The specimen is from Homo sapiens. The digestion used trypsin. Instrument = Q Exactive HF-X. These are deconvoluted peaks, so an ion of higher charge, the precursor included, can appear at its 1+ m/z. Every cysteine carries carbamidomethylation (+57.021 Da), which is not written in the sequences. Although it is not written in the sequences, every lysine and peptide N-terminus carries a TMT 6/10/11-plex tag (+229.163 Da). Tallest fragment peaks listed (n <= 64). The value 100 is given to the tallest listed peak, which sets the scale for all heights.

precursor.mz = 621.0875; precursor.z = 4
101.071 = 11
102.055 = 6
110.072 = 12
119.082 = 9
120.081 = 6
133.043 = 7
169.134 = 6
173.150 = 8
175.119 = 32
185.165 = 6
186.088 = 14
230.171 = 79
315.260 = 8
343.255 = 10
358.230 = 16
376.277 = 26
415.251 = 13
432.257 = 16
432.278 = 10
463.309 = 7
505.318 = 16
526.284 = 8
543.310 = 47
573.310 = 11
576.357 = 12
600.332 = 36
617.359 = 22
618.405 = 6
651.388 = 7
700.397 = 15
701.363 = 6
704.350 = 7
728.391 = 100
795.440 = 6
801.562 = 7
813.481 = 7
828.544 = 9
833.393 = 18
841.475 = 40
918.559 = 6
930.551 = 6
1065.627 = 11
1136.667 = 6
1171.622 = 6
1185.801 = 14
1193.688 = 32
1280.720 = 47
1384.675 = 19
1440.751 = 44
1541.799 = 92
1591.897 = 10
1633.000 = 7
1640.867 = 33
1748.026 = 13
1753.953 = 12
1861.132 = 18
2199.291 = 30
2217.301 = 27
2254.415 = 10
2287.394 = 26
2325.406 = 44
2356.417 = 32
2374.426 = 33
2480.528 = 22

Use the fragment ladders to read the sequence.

Precursor neutral mass is 2480.321 Da (m/z 621.0875, charge state 4+).

y ions in order from the C-terminus, measured from water plus a proton (19.018):
y1 175.119: +156.101 = R
y 432.257: +257.138 = a gap that could be R + T
y 918.559: +486.302 = a gap that could be E + K(+229.16)
y 1065.627: +147.068 = F
y 1136.667: +71.040 = A
y 1193.688: +57.021 = G
y 1280.720: +87.032 = S
y 1440.751: +160.031 = C(+57.02)
y 1541.799: +101.048 = T
y 1640.867: +99.068 = V
y 1753.953: +113.086 = L/I
Going from the last y ion to the whole peptide (MH+): 727.38 = a stretch of undetermined residues

Series: b; read from: N-terminus; start: a proton (1.007):
b1 358.230: +357.223 = Q with the terminal +229.16
b2 415.251: +57.021 = G
b3 543.310: +128.059 = Q
b4 600.332: +57.022 = G
b5 728.391: +128.059 = Q
b6 841.475: +113.084 = L/I

Combined: QGQGQLVTCSGAF(486.302 Da)(257.138 Da)R. These steps give only the mass of each gap. Mass does not tell L from I, so L stands for either.

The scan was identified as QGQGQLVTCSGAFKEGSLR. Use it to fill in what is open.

K[TMT6plex]E accounts for the 486.302 gap (calc. 486.300).
GSL accounts for the 257.138 gap (calc. 257.138).
Calculated mass 2480.321 Da; observed 2480.321 Da.

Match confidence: almost certain, 99%
Explained peaks:
ion	m/z
Q immonium	101.071
E immonium	102.055
F immonium	120.081
C(cam) immonium	133.043
y1	175.119
int GQ	186.088
tag ion	230.171
b1	358.230
b2	415.251
y4	432.257
b3-NH3	526.284
b3	543.310
b4	600.332
a5	700.397
b5	728.391
a6	813.481
b6	841.475
y6	918.559
y7	1065.627
y8	1136.667
y9	1193.688
y10	1280.720
y11	1440.751
y12	1541.799
y13	1640.867
y14	1753.953